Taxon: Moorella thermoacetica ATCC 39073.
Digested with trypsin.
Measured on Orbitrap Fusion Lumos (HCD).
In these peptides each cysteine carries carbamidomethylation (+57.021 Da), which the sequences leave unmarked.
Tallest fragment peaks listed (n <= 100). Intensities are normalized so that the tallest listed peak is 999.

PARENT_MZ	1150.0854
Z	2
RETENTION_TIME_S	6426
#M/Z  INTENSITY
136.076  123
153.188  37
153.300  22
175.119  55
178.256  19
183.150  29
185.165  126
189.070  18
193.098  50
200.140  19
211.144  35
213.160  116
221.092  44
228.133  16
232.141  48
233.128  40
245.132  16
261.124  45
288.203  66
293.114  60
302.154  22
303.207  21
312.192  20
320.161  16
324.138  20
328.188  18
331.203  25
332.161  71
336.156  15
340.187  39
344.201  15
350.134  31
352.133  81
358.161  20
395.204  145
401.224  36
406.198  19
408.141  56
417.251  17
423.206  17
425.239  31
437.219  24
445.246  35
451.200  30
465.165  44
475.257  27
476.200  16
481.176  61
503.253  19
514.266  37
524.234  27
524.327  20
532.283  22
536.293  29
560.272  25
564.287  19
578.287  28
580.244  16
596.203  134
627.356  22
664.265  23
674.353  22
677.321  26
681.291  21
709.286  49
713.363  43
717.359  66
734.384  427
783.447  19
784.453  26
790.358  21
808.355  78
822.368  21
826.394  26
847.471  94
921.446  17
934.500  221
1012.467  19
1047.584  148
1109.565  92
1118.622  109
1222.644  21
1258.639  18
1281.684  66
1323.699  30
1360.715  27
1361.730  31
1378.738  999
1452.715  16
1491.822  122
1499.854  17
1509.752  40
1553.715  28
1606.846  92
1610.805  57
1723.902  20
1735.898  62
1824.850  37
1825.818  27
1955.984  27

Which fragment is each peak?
[(1378.738, "y12"), (734.384, "y6"), (934.500, "y8"), (1047.584, "y9"), (395.204, "y3"), (185.165, "a2"), (136.076, "Imm-Y"), (1491.822, "y13"), (213.160, "b2"), (1118.622, "y10"), (847.471, "y7"), (1606.846, "y14"), (352.133, "internal MGY"), (808.355, "b7"), (332.161, "internal PYA"), (717.359, "y6-NH3"), (1281.684, "y11"), (1735.898, "y15"), (481.176, "internal MGYE"), (293.114, "internal YE"), (408.141, "internal YED"), (175.119, "y1"), (193.098, "internal GY-CO"), (232.141, "y2"), (261.124, "internal PY"), (221.092, "internal GY"), (465.165, "internal GYED"), (233.128, "internal PY-CO"), (340.187, "internal PLE"), (401.224, "b4"), (211.144, "internal LP"), (445.246, "internal LPYA"), (1361.730, "y12-H2O M+1"), (350.134, "internal GYE"), (183.150, "internal LP-CO"), (536.293, "a5"), (1360.715, "y12-H2O"), (1955.984, "y17"), (560.272, "internal PLEYG"), (302.154, "internal IMG"), (358.161, "internal EDL"), (503.253, "internal PLEY"), (406.198, "internal LEY"), (564.287, "b5"), (189.070, "internal MG"), (921.446, "b8"), (245.132, "internal IM"), (1452.715, "b13"), (344.201, "b3")]

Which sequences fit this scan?
  VIMGYEDLPYALSLPLEYGR (prob. 0.99)

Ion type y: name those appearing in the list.
y1, y2, y3, y6, y7, y8, y9, y10, y11, y12, y13, y14, y15 and y17.

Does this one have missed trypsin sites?
The peptide contains none.

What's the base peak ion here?
The annotation at m/z 1378.738 is y12, which stands for the last 12 residues (PYALSLPLEYGR), charge 1+.